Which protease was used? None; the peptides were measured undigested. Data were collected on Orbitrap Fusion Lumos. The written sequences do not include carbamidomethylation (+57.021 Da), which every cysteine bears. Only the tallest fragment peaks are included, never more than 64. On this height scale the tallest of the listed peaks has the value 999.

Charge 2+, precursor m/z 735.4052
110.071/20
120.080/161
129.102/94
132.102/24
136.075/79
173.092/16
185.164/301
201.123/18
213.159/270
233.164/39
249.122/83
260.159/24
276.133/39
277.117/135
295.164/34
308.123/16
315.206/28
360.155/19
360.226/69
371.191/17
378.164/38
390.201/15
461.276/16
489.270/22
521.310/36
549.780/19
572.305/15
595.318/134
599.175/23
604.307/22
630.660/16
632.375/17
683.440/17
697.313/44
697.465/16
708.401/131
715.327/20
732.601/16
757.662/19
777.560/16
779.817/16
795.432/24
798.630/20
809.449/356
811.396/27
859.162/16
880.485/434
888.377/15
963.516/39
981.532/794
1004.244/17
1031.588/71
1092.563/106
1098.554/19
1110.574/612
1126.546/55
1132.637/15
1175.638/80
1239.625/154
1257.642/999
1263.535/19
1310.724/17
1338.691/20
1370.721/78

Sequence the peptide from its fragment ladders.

The 2+ precursor at m/z 735.4052 corresponds to a neutral mass of 1468.796 Da.

Take water plus a proton (19.018) as the start and read the y series from the C-terminus:
y1 132.102: +113.084 = L/I
y2 295.164: +163.062 = Y
y? 595.318: +300.154 = residues left unassigned
y? 708.401: +113.083 = L/I
y? 809.449: +101.048 = T
y? 880.485: +71.036 = A
y? 981.532: +101.047 = T
y? 1110.574: +129.042 = E
y? 1257.642: +147.068 = F
y? 1370.721: +113.079 = L/I
Gap between the last y ion and the whole peptide (MH+): 99.08 = V

b-ion series, N-terminus onward, starting at 1.007 (a proton):
b2 213.159: +212.152 = possibly L/I + V (order not shown)
b3 360.226: +147.067 = F
b4 489.270: +129.044 = E
b? 1031.588: +542.318 = residues left unassigned
b? 1175.638: +144.050 = possibly G + S (order not shown)
b? 1338.691: +163.053 = Y
Going from the last b ion to the whole peptide (MH+ minus water): 113.10 = L/I

From b 1031.588, y 595.318 and the neutral mass: 156.10 = R

The steps fix VLFETATLR[gap 144.050]YL, where a mass stands for residues that they leave open. L = Leu or Ile.

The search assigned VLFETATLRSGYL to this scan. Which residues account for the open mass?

- SG: calculated 144.053, observed 144.050
Its calculated mass is 1468.793 Da, and the precursor gives 1468.796.

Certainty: very strong, 99%
Fragment ions: y11+ 1257.642 | y9+ 981.532 | y10+ 1110.574 | y8+ 880.485 | y7+ 809.449 | a2+ 185.164 | b2+ 213.159 | immonium F 120.080 | y11-H2O+ 1239.625 | int FE 277.117 | y5+ 595.318 | y6+ 708.401 | y10-H2O+ 1092.563 | int FE-CO 249.122 | b11+ 1175.638 | immonium Y 136.075 | y12+ 1370.721 | b9+ 1031.588 | b3+ 360.226 | y9-H2O+ 963.516 | int FET 378.164 | y2+ 295.164 | y1+ 132.102 | b4+ 489.270 | b12+ 1338.691 | int FET-H2O 360.155 | int SGY 308.123 | int TA 173.092 | a4+ 461.276 | int LFE 390.201 | b5-H2O+ 572.305